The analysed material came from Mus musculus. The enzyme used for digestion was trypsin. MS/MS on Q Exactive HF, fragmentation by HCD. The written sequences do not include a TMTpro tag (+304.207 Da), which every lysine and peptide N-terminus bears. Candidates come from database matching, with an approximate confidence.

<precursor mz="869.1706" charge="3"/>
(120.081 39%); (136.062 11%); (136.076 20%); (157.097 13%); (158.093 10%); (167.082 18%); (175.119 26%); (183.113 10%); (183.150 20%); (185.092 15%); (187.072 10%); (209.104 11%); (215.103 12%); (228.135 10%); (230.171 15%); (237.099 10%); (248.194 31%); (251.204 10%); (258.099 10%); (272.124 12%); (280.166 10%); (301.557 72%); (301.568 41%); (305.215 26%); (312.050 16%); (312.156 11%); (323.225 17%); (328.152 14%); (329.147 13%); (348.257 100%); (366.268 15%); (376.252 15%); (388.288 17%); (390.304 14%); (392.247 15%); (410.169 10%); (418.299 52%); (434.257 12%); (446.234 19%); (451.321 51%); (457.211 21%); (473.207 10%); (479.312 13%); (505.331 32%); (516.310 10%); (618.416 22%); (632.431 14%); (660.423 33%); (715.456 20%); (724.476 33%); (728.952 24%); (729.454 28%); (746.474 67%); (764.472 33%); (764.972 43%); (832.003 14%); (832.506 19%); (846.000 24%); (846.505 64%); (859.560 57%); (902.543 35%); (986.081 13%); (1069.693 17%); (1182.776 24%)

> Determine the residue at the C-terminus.
Serine, written S.

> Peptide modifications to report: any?
No, none.

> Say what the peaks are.
ion	m/z
immonium Y	136.076
int(IGG)	228.135
int(GVD)	272.124
whole tag	305.215
int(GGVD)	329.147
a1+	390.304
b1+	418.299
b2+	505.331
b3+	618.416
b9++	660.423
b10++	728.952
b4-NH3+	729.454
b4+	746.474
b11++	764.472
b11++ M+1	764.972
b12++	846.000
b5+	859.560
b13++	902.543
b15-NH3++	986.081
b7+	1069.693
b8+	1182.776

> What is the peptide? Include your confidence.
LSLQLPILHHAYLPSIGGVDAS
Confidence: 90%

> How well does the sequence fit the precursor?
By calculation the m/z is 869.1606, which means an error of +11.5 ppm.

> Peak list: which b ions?
b1, b2, b3, b4, b5, b7, b8, b9, b10, b11, b12 and b13.

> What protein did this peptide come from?
Gamma-aminobutyric acid type B receptor subunit 2 (Gabbr2, Q80T41), residues 891 to 912.